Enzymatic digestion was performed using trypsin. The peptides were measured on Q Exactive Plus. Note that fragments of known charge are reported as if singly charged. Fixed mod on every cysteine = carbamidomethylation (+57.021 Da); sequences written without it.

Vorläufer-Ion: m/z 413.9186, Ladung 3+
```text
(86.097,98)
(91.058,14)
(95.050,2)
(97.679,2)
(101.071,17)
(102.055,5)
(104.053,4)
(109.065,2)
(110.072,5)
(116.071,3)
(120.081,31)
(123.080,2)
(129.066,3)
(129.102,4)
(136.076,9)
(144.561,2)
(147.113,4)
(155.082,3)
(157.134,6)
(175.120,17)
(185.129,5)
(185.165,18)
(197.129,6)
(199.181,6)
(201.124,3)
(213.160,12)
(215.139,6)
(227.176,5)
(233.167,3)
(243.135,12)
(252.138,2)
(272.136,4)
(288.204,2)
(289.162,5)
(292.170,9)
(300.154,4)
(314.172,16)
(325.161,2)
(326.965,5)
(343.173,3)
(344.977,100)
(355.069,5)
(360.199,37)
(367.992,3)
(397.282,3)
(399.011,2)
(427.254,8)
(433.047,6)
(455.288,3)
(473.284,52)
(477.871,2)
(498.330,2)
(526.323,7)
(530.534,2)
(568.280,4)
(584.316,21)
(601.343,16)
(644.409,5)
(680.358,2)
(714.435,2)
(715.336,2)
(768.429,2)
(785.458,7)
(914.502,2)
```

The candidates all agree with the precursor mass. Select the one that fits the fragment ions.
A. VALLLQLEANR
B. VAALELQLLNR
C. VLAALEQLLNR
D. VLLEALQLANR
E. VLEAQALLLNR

Which one? D, VLLEALQLANR. Compare the matched b and y ions: 4 for A, 2 for B, 3 for C, 10 for D and 3 for E.

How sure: 0.99
What each peak is: imm(L/I) 86.10 | imm(Q) 101.07 | imm(E) 102.06 | internal-AL-CO 157.13 | y1 175.12 | internal-AL 185.13 | a2 185.17 | internal-LL-CO 199.18 | b2 213.16 | internal-LE-CO 215.14 | internal-LL 227.18 | internal-LE 243.14 | y2-NH3 272.14 | y2 289.16 | internal-LEA 314.17 | y3-NH3 343.17 | y3 360.20 | internal-LLEA 427.25 | b4 455.29 | y4 473.28 | a5 498.33 | b5 526.32 | y5-NH3 584.32 | y5 601.34 | y7 785.46 | y8 914.50